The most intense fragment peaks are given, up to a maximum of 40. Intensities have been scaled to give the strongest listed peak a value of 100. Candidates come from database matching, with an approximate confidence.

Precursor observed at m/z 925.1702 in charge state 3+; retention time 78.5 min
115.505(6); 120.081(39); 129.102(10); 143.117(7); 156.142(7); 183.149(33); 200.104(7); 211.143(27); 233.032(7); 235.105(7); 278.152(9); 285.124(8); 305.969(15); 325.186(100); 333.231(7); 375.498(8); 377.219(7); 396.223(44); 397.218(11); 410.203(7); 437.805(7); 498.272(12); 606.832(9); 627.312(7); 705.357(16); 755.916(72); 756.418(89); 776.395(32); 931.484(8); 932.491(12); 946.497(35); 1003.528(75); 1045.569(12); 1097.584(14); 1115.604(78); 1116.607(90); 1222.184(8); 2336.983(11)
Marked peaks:
278.152	y2 +MK
377.219	y3 +V
705.357	y6 +AQE
776.395	y7 +A
946.497	y9 +GL
1003.528	y10 +G
1116.607	y11 +I
931.484	b9
1115.604	b11 +LA
606.832	b12^2 +P
755.916	b15^2 +INA
129.102	y1-18
1097.584	b11-18
143.117	a1
183.149	internal PI-28
200.104	internal AQ
211.143	internal PI
235.105	internal AY
325.186	internal PIN
396.223	internal APIN
120.081	imm(F)
756.418	b15^2 M+1
Likeliest peptide: [+42.0106]-KLAYVAAGDLAPINAFIGGLAAQEVMK
How sure: very low

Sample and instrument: In terms of species, the sample is from Homo sapiens. Digest: trypsin. The instrument was Q Exactive HF.